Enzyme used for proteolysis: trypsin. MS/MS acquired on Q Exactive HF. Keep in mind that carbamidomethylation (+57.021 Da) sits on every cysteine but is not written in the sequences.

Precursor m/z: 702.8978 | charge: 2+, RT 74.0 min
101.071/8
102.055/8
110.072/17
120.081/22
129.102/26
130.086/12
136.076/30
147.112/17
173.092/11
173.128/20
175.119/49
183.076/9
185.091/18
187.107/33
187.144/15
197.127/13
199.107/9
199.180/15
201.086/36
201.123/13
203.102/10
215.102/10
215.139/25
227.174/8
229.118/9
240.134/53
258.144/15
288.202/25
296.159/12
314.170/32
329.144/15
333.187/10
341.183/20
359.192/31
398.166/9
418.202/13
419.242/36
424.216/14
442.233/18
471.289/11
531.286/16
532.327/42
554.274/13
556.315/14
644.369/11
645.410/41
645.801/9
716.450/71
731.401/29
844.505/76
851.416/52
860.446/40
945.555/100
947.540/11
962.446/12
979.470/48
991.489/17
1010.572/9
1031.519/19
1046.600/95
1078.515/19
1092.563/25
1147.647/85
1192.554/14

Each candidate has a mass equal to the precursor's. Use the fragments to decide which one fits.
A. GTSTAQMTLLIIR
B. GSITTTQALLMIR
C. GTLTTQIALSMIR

The peptide is GSITTTQALLMIR (B). For the b and y ions, the match counts are 2 for A, 12 for B and 3 for C.

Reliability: 0.99
Marked peaks:
* 101.071 = imm(Q)
* 173.128 = int. SI-28
* 175.119 = y1
* 185.091 = int. TT-18
* 187.144 = int. IT-28
* 197.127 = int. IT-18
* 199.180 = int. LL-28
* 201.123 = int. SI
* 203.102 = int. TT
* 215.139 = int. IT
* 227.174 = int. LL
* 240.134 = b3-18
* 258.144 = b3
* 288.202 = y2
* 341.183 = b4-18
* 359.192 = b4
* 419.242 = y3
* 442.233 = b5-18
* 532.327 = y4
* 645.410 = y5
* 716.450 = y6
* 844.505 = y7
* 945.555 = y8
* 1046.600 = y9
* 1147.647 = y10